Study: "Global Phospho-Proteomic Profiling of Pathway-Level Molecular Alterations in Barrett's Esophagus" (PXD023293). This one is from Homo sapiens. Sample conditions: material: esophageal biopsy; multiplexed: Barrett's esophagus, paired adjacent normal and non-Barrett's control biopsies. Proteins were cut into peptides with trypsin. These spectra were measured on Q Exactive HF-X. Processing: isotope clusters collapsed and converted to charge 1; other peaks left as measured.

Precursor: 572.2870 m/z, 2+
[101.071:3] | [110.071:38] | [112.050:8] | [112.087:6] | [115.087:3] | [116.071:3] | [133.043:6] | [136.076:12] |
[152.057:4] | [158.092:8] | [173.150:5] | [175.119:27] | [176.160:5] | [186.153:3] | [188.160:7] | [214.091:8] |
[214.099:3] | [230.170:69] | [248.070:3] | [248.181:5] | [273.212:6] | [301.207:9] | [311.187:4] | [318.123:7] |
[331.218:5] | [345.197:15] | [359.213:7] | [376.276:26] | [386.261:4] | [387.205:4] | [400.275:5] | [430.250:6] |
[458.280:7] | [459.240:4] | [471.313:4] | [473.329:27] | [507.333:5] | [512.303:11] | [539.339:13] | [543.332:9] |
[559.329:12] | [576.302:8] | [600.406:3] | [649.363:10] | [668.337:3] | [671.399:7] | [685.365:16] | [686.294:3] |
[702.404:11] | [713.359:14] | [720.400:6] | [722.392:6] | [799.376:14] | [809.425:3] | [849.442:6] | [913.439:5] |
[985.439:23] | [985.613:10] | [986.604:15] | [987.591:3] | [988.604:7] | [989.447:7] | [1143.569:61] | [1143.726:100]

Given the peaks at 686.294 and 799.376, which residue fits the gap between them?
Delta = 113.082; match: leucine or isoleucine (L/I) (residue mass 113.084).

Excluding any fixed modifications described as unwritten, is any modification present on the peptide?
Yes, the following: a TMT 6/10/11-plex tag on the N-terminus and carbamidomethylation on C6.

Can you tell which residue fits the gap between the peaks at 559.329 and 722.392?
With a residue mass of 163.063, tyrosine (Y) matches the gap of 163.063.

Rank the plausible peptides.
{"[TMT6plex]-DLTYSC[Carbamidomethyl]R": "firm"}

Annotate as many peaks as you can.
- y1, 175.119
- y5, 686.294
- y6, 799.376
- b1, 345.197
- b2, 458.280
- b3, 559.329
- b4, 722.392
- b5, 809.425
- y1-NH3, 158.092
- y2-NH3, 318.123
- p, 1143.569
- R-NH3 immonium, 112.087
- C(cam) immonium, 133.043
- Y immonium, 136.076
- cleaved tag, 230.170

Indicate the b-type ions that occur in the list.
b1, b2, b3, b4 and b5.

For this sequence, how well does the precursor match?
The calculated m/z equals 572.2869; accordingly, the error equals +0.1 ppm.